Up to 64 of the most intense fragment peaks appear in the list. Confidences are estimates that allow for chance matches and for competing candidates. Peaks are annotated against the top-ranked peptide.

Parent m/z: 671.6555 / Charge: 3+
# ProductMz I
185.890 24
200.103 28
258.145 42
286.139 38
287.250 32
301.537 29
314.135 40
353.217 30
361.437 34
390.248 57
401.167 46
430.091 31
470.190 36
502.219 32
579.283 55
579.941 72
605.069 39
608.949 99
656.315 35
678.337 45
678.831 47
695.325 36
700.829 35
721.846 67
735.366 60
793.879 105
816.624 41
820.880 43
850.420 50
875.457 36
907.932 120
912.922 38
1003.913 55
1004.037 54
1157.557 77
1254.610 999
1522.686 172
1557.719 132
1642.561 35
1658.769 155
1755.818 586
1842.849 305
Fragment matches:
m/z 390.248: y3
m/z 735.366: y6
m/z 1157.557: y10
m/z 579.283: y10^2
m/z 1254.610: y11
m/z 678.337: y12^2
m/z 721.846: y13^2
m/z 1557.719: y14
m/z 1658.769: y15
m/z 1755.818: y16
m/z 1842.849: y17
m/z 258.145: b3
m/z 820.880: y15-H2O^2
m/z 912.922: y17-H2O^2
m/z 286.139: internal SPT
m/z 314.135: internal PTD
m/z 401.167: internal SPTD
m/z 502.219: internal PTDST
ID: AVSPTDSTPPSTHTEDSKR (99%)
PTMs: none | Molecular formula: C82H133N25O34 | Mass error: -0.0 ppm | Bond coverage: 10 of 18

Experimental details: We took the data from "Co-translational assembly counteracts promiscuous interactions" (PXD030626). The sample was taken from Saccharomyces cerevisiae. Experimental condition: material: affinity pull-down eluate. Proteolysis was carried out with trypsin. The experiment used Orbitrap Fusion Lumos as its mass spectrometer. Fragments with a clear isotope pattern were recalculated as singly charged ions.